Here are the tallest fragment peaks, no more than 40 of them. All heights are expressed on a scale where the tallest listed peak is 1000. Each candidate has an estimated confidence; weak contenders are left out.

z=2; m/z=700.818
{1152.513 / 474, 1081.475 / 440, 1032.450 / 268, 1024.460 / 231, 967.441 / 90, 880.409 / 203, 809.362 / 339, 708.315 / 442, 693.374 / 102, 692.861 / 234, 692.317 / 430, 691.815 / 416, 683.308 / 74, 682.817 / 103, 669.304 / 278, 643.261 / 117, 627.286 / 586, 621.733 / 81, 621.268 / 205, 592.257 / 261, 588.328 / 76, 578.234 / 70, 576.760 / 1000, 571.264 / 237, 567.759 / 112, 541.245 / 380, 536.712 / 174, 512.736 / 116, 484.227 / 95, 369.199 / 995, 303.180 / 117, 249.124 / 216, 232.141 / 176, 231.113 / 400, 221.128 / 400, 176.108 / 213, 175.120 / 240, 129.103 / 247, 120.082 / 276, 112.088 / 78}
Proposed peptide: no peptide assigned

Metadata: The protease here was trypsin.